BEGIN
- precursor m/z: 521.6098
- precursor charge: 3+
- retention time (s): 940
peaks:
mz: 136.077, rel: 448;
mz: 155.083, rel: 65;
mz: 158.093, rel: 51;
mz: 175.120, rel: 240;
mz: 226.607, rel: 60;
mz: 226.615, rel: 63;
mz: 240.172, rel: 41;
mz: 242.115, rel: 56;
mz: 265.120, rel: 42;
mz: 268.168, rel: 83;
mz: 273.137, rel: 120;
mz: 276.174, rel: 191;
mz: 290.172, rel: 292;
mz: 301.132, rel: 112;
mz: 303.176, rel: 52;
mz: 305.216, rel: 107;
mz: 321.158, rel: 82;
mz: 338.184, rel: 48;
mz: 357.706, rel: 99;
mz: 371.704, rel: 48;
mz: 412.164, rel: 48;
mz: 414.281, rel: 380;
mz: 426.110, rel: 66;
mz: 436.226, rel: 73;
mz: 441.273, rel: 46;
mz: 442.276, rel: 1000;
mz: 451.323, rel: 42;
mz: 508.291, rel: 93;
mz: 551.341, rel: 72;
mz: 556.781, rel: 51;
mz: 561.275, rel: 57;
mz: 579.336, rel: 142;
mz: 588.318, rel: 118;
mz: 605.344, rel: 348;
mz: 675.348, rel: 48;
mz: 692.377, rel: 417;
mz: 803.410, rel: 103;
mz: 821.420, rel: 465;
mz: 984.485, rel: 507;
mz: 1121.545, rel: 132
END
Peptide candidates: {"(+304.21)-HHYESPGIYR": 0.99}
PTMs: a TMTpro tag on the N-terminus | Molecular formula: C65[13C]7H104N18[15N]2O19 | Share of listed intensity explained: 89% | Measured neutral mass: 1561.808 Da | Order taken from the database: none
Peak annotations:
136.077: Y immonium
155.083: int. PG
158.093: y1-NH3
175.120: y1
242.115: int. SPG
268.168: int. PGI
273.137: int. HY-CO
290.172: b2++
301.132: int. HY
303.176: y5++
305.216: cleaved tag
321.158: y2-NH3
338.184: y2
371.704: b3++
414.281: a1
436.226: b4++
442.276: b1
508.291: y4
551.341: a2
556.781: b7++
561.275: y9++
579.336: b2
588.318: y5-NH3
605.344: y5
675.348: y6-NH3
692.377: y6
803.410: y7-H2O
821.420: y7
984.485: y8
1121.545: y9

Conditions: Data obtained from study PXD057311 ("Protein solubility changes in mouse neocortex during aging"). organism=Mus musculus. Neocortex tissue fractions run on short gels, in-gel trypsin digestion, TMT 18-plex labelling, pooling, basic pH reverse phase fractionation, nano C18 LC-MS/MS (90 min gradient) in data-dependent HCD mode on an Orbitrap. The protein sample was treated with trypsin for digestion. The fragmentation method was HCD, and the measurements were made on Orbitrap Exploris 480.